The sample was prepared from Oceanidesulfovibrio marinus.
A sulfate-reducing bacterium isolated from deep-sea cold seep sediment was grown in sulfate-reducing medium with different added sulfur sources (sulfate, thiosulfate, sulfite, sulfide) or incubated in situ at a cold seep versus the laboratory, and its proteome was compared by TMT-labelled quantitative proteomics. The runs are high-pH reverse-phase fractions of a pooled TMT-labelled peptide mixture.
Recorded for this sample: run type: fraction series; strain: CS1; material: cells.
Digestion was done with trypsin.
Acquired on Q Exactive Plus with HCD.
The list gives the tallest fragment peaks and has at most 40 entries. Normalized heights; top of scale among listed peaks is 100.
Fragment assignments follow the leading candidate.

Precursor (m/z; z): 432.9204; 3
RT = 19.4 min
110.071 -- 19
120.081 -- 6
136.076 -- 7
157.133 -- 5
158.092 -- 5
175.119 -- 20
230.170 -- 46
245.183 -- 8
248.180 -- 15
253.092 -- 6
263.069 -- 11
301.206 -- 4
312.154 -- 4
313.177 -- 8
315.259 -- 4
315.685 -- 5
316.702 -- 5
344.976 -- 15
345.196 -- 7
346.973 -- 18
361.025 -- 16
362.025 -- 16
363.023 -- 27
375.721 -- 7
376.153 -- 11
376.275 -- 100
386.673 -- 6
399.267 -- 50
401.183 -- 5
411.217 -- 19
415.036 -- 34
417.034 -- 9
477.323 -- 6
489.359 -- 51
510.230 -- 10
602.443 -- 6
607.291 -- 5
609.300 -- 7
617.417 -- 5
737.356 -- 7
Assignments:
immonium H 110.071
cleaved tag 230.170
y2^2 245.183
y1 376.275
y2 489.359
b5 510.230
b6 609.300
y4 617.417
b8 737.356
Shortlist:
- SAVHDVAGALK(tmt) 99%
Modified residues: a TMT 6/10/11-plex tag on K11
Elemental formula: C54[13C]4H98N15[15N]O17
Mass error: -0.5 ppm
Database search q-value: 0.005
Precursor neutral mass: 1295.739 Da